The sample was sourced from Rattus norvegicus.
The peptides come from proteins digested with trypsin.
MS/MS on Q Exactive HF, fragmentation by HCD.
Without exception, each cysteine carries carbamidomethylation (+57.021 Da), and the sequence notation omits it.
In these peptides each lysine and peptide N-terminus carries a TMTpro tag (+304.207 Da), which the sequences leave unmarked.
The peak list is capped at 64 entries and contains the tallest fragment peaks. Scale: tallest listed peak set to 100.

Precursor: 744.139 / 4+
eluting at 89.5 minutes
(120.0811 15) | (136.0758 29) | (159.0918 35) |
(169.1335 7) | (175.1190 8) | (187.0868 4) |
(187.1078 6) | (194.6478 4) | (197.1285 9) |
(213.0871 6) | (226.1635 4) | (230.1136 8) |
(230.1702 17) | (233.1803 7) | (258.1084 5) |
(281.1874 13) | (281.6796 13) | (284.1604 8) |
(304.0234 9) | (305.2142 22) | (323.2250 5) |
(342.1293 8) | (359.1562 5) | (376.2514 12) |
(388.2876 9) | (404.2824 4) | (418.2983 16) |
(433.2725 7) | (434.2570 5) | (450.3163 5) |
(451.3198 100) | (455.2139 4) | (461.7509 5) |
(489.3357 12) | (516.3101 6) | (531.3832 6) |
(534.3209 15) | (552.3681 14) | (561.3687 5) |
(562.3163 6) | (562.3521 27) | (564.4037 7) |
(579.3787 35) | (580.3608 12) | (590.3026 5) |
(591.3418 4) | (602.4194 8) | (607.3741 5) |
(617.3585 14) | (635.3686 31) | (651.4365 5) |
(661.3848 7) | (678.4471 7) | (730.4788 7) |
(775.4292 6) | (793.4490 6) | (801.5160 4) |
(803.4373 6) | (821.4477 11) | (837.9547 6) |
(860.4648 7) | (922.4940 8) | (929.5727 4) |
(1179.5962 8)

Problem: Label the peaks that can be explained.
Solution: y1 +K (451.3198), y1++ (226.1635), y2 +Q (579.3787), y3 +V (678.4471), b1 +A (376.2514), b2 +G (433.2725), b3 +T (534.3209), b4 +T (635.3686), b5 +W (821.4477), b6 +T (922.4940), b8 +QE (1179.5962), y2-H2O (561.3687), y2-NH3 (562.3521), y2-NH3++ (281.6796), b3-H2O (516.3101), b4-H2O (617.3585), b5-H2O (803.4373), a4 (607.3741), a5 (793.4490), int TQ (230.1136), int QE (258.1084), int TQE (359.1562), immonium W (159.0918), tag ion (305.2142)

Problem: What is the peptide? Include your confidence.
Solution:
1. AGTTWTQEIVDM(ox)IQNDGDVQK | 90%

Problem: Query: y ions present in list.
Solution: y1, y2 and y3.

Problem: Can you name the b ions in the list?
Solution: b1, b2, b3, b4, b5, b6 and b8.

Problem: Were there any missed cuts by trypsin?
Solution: No.